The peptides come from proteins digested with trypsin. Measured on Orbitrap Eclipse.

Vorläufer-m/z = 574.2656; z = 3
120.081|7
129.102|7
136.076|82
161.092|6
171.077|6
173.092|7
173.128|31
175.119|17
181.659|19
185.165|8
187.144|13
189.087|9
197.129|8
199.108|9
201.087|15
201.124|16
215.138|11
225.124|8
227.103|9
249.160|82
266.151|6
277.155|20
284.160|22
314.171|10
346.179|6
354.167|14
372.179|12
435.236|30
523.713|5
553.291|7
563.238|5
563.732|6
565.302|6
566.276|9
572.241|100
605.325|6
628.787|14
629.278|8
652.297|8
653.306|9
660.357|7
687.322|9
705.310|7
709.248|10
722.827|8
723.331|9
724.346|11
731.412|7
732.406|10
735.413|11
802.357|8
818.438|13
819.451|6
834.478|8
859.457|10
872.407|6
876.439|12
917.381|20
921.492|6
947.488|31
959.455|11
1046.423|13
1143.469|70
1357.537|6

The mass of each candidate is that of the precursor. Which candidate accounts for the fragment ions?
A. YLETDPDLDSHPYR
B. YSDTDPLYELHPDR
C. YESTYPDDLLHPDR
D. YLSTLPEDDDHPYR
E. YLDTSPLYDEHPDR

Answer: D (YLSTLPEDDDHPYR). Matched ions (b and y): 4 for A, 1 for B, 1 for C, 12 for D and 4 for E.

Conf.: 0.99
Labelled peaks: 175.12 [y1], 435.24 [y3], 687.32 [y5], 802.36 [y6], 917.38 [y7], 1046.42 [y8], 523.71 [y8(2+)], 1143.47 [y9], 572.24 [y9(2+)], 628.79 [y10(2+)], 722.83 [y12(2+)], 277.16 [b2], 563.24 [y9-H2O(2+)], 563.73 [y9-NH3(2+)], 346.18 [b3-H2O], 249.16 [a2], 161.09 [int. ST-CO], 171.08 [int. ST-H2O], 173.13 [int. LS-CO], 187.14 [int. TL-CO], 189.09 [int. ST], 197.13 [int. TL-H2O], 199.11 [int. PE-CO], 201.12 [int. LS], 215.14 [int. TL], 227.10 [int. PE], 709.25 [int. PEDDDH], 136.08 [imm. Y], 723.33 [y12(2+)+i]